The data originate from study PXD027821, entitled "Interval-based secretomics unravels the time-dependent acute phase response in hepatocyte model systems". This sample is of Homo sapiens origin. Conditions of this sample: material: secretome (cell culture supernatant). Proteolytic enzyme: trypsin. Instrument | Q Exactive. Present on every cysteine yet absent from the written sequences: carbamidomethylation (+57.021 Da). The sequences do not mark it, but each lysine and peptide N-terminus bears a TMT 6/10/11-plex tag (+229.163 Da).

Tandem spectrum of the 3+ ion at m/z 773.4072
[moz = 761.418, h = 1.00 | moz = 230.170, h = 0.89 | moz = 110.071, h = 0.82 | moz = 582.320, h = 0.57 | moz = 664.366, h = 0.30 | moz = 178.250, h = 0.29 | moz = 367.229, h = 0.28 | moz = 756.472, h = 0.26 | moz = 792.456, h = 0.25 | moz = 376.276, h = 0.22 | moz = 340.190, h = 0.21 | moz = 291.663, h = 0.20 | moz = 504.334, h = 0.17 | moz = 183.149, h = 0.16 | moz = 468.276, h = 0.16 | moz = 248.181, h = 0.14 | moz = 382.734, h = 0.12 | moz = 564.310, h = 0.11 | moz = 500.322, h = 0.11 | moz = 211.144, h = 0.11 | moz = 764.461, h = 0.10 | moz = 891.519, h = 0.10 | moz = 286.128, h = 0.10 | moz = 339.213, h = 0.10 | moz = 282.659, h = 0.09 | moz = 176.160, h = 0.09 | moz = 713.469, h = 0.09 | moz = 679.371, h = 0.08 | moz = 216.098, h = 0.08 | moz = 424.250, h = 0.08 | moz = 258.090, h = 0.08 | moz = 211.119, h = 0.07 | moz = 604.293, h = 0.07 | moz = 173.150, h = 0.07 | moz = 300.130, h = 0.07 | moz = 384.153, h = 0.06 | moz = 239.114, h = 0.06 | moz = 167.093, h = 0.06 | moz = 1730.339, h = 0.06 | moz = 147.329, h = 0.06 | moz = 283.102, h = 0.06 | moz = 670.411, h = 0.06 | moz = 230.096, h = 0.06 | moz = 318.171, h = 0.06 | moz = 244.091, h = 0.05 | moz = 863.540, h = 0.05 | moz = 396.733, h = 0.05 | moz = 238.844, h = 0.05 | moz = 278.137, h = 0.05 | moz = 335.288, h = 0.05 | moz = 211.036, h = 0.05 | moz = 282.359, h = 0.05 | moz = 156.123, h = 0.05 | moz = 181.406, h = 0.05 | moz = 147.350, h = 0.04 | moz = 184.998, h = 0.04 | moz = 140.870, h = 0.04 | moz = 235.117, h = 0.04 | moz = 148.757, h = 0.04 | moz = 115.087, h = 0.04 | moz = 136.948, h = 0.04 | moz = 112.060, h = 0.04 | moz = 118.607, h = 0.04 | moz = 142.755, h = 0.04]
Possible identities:
#1 HTNPIVENGQTHPCQK (very high)
PTMs: only the fixed ones
Elemental formula: C93[13C]8H162N28[15N]2O30S
Error: -0.2 ppm
Intensity explained: 70%
Bond coverage: 10 of 15
Measured neutral mass: 2317.200 Da
Fragment annotation: 110.071 (imm H), 183.149 (int. PI-CO), 211.119 (int. TH-CO), 211.144 (int. PI), 216.098 (int. TN), 230.096 (int. PC-CO), 230.170 (intact tag), 235.117 (int. HP), 239.114 (int. TH), 244.091 (int. EN), 258.090 (int. PC), 282.659 (b3-H2O++), 291.663 (b3++), 300.130 (int. NGQ), 340.190 (b4++), 367.229 (b1), 376.276 (y1), 396.733 (b5++), 468.276 (b2), 504.334 (y2), 564.310 (b3-H2O), 582.320 (b3), 664.366 (y3), 679.371 (b4), 761.418 (y4), 764.461 (a5), 792.456 (b5), 891.519 (b6)